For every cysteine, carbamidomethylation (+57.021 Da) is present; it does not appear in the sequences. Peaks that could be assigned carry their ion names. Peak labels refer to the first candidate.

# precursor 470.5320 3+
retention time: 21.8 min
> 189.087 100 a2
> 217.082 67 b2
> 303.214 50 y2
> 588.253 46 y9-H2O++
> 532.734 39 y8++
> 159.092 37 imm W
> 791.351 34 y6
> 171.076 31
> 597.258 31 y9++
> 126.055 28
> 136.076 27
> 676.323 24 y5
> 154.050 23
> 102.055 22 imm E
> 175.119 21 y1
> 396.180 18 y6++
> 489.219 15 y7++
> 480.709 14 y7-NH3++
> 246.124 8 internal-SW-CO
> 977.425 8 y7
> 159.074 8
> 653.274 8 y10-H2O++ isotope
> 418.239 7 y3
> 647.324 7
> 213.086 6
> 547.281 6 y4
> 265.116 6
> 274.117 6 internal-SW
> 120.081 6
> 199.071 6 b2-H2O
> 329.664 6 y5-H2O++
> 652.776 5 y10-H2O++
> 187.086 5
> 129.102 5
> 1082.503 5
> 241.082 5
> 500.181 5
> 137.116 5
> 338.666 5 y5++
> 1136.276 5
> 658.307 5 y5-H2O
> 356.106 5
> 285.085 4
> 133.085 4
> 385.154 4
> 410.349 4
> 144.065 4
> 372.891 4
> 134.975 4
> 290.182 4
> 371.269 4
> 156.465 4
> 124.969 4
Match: SEESWDEEDKR
Match confidence: 99%
Other candidates: nothing close
Modifications: none; Share of listed intensity explained: 72%; Cleavages seen: 9 of 10; Protein: Secretogranin-1 (CHGB, P05060); Taxon: Homo sapiens; Neutral mass: 1408.574 Da

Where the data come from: Taxon: Homo sapiens. For these spectra the fragmentation method was HCD.